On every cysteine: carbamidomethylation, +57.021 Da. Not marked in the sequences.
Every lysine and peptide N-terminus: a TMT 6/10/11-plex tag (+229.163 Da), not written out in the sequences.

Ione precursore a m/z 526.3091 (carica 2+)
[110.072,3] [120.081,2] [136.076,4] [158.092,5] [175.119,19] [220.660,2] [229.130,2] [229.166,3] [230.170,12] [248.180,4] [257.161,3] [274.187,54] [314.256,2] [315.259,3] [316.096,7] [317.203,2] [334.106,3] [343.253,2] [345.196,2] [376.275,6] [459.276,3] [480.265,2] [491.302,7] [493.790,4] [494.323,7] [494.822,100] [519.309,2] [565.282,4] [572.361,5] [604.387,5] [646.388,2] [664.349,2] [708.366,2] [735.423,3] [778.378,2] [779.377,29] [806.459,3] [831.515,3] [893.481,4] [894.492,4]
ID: SAAIYAAR (confidence 85%)
Molecular formula: C44[13C]4H79N12[15N]O13; Monoisotopic mass: 1050.6025 Da; Backbone bonds with an ion: 6 of 7; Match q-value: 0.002; Source protein: NAD(P)/FAD-dependent oxidoreductase (DQK91_07095, A0A6P1ZLX6); Position in protein: 17-24; Termini: one end was not made by the enzyme; Order not fixed by the main ion series: none
Ions assigned: 175.119 y1, 317.203 b1, 459.276 b3, 572.361 b4, 735.423 b5, 806.459 b6, 158.092 y1-NH3, 229.130 y2-NH3, 136.076 Y immonium, 230.170 whole tag

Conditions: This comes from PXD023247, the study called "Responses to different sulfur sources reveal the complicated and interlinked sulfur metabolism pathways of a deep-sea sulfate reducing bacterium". Sample organism: Oceanidesulfovibrio marinus. Conditions of this sample: run type: fraction series; strain: CS1; material: cells. Protease: trypsin. Acquired on Q Exactive Plus with HCD.